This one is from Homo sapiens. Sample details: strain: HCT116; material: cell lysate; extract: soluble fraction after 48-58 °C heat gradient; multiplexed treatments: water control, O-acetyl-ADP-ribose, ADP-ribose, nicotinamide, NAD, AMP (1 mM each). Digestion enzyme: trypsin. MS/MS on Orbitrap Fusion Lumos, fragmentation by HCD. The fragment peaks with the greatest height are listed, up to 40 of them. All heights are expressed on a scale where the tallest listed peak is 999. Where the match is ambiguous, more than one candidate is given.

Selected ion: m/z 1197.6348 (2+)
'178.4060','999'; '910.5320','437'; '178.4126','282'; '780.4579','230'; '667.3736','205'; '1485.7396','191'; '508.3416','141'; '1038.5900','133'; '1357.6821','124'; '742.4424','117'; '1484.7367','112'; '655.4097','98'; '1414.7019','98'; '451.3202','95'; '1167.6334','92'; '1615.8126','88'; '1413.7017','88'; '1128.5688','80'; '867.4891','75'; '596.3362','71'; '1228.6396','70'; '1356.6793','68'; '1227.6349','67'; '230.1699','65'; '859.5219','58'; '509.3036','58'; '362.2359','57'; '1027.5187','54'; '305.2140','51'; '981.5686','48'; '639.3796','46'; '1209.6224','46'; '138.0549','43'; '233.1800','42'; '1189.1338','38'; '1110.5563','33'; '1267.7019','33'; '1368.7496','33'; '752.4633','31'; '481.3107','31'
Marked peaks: 451.3202 is y1+ +K[TMTpro], 508.3416 is y2+ +G, 655.4097 is y3+ +F, 742.4424 is y4+ +S, 910.5320 is y6+ +PA, 981.5686 is y7+ +A, 1038.5900 is y8+ +G, 1167.6334 is y9+ +E, 362.2359 is b1+ +[TMTpro]-G, 509.3036 is b2+ +F, 596.3362 is b3+ +S, 667.3736 is b4+ +A, 780.4579 is b5+ +I, 867.4891 is b6+ +S, 1027.5187 is b7+ +C[Carbamidomethyl], 1128.5688 is b8+ +T, 1227.6349 is b9+ +V, 1356.6793 is b10+ +E, 1413.7017 is b11+ +G, 1484.7367 is b12+ +A, 1110.5563 is b8-H2O+, 1209.6224 is b9-H2O+, 481.3107 is a2+, 639.3796 is a4+, 752.4633 is a5+, 305.2140 is tag ion, 1228.6396 is b9+ iso1, 1414.7019 is b11+ iso1, 1485.7396 is b12+ iso1
Peptide: [TMTpro]-GFSAISC[Carbamidomethyl]TVEGAPASFGK[TMTpro]
Confidence in the match: confident
Formula: C94[13C]14H170N22[15N]4O32S
Calculated mass: 2393.2546 Da
Precursor mass error: +0.2 ppm
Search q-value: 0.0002
Measured neutral mass: 2393.255 Da